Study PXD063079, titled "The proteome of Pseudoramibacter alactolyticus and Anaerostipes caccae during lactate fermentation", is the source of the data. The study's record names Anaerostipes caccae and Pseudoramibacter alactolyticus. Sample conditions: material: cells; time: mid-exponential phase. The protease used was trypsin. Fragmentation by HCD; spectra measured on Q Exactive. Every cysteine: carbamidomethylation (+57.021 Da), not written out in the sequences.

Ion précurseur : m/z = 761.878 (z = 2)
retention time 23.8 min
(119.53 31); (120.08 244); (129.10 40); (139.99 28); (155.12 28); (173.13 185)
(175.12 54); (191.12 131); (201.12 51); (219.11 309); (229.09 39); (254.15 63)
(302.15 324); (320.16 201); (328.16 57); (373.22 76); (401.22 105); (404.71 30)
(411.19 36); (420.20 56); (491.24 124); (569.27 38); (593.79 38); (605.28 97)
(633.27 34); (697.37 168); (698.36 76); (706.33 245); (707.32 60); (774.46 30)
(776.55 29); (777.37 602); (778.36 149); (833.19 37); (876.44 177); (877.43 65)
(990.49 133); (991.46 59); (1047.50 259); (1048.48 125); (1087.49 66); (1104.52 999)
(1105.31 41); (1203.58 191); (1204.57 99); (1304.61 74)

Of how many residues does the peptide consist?
16 residues.

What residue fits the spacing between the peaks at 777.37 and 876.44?
The match is valine (V): gap 99.07, residue mass 99.07.

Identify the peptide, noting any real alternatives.
1) FATVGGNVATNAGGMR, probability 99%

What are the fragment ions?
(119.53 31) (unknown); (120.08 244) (F immonium); (129.10 40) (unknown); (139.99 28) (unknown); (155.12 28) (unknown); (173.13 185) (int(TV-CO))
(175.12 54) (y1); (191.12 131) (a2); (201.12 51) (int(TV)); (219.11 309) (b2); (229.09 39) (int(GGN)); (254.15 63) (unknown)
(302.15 324) (b3-H2O); (320.16 201) (b3); (328.16 57) (int(VGGN)); (373.22 76) (unknown); (401.22 105) (b4-H2O); (404.71 30) (unknown)
(411.19 36) (unknown); (420.20 56) (y4); (491.24 124) (y5); (569.27 38) (unknown); (593.79 38) (unknown); (605.28 97) (y6)
(633.27 34) (unknown); (697.37 168) (unknown); (698.36 76) (unknown); (706.33 245) (y7); (707.32 60) (unknown); (774.46 30) (unknown)
(776.55 29) (unknown); (777.37 602) (y8); (778.36 149) (unknown); (833.19 37) (unknown); (876.44 177) (y9); (877.43 65) (unknown)
(990.49 133) (unknown); (991.46 59) (unknown); (1047.50 259) (y11); (1048.48 125) (unknown); (1087.49 66) (y12-NH3); (1104.52 999) (y12)
(1105.31 41) (unknown); (1203.58 191) (y13); (1204.57 99) (unknown); (1304.61 74) (unknown)

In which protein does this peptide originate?
Glycolate oxidase, subunit GlcD (ANACAC_01345, B0MCQ3, Anaerostipes caccae), residues 144 to 159.

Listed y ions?
y1, y4, y5, y6, y7, y8, y9, y11, y12 and y13.